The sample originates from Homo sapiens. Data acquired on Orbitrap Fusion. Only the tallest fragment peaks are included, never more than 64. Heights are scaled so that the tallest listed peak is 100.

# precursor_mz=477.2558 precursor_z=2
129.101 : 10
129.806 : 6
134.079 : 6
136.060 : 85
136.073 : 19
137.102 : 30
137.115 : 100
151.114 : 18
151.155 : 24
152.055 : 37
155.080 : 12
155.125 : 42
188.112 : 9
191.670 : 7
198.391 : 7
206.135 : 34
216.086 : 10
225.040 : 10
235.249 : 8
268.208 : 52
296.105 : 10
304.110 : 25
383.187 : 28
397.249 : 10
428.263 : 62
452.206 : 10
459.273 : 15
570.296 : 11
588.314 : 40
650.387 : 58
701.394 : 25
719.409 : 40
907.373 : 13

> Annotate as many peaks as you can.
{"y1-H2O": 137.12, "PG internal": 155.08, "y1": 155.13, "b2-H3PO4": 206.14, "y2": 268.21, "b2": 304.11, "PGVE internal": 383.19, "y3": 397.25, "prec-H3PO4 2+": 428.26, "b5-H3PO4": 459.27, "b6-H3PO4": 588.31, "y6": 650.39, "b7-H3PO4": 701.39, "y7-H3PO4": 719.41}

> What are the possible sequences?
{"K[+8.0142]S[+79.9663]PGVEIK[+8.0142]": "99%"}

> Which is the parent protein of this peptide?
BTB/POZ domain-containing protein KCTD3 (KCTD3, Q9Y597), residues 710 to 717.

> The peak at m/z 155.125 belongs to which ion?
m/z: 155.125 | Ion: y1 | Description: the last residue (K), charge 1+

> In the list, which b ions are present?
b2.